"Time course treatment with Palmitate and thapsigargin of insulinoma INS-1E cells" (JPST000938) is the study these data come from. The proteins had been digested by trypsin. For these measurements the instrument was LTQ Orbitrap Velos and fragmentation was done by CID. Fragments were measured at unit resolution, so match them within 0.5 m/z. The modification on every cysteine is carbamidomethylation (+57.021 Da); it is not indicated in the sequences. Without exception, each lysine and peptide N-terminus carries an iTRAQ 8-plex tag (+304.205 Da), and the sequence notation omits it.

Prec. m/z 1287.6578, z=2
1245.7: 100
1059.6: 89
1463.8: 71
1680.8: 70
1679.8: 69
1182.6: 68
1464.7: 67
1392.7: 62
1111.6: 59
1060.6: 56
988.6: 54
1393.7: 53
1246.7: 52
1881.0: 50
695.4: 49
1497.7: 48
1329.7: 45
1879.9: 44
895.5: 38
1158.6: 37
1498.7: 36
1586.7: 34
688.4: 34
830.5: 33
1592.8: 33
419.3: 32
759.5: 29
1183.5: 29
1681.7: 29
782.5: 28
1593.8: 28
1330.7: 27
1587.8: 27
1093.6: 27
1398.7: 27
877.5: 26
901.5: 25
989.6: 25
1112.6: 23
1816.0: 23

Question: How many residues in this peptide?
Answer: The peptide has 22 residues.

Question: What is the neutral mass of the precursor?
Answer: 2573.301 Da, i.e. (m/z − 1.00728) × 2.

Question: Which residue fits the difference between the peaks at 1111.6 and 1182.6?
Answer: Measured gap 71.0 versus residue mass 71.0: a match to alanine (A).

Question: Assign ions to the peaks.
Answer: 688.4: y6 | 759.5: y7 | 830.5: y8 | 901.5: y9 | 988.6: y10 | 1059.6: y11 | 1158.6: y12 | 1245.7: y13 | 1392.7: y14 | 1463.8: y15 | 1592.8: y16 | 1679.8: y17 | 1879.9: y19 | 419.3: b1 | 695.4: b3 | 782.5: b4 | 895.5: b5 | 1111.6: b7 | 1182.6: b8 | 1329.7: b9 | 1586.7: b12 | 1816.0: b15 | 877.5: b5-H2O | 1093.6: b7-H2O | 1398.7: b10-H2O | 1497.7: b11-H2O | 989.6: y10 13C | 1060.6: y11 13C | 1112.6: b7 13C | 1183.5: b8 13C | 1246.7: y13 13C | 1330.7: b9 13C | 1393.7: y14 13C | 1464.7: y15 13C | 1498.7: b11-H2O 13C | 1587.8: b12 13C | 1593.8: y16 13C | 1680.8: y17 13C | 1881.0: y19 13C

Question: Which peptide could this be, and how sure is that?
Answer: NFESLSEAFSVASAAAALSQNR
Confidence: 99%
Runners-up: -

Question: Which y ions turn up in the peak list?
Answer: y6, y7, y8, y9, y10, y11, y12, y13, y14, y15, y16, y17 and y19.

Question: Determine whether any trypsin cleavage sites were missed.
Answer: Zero.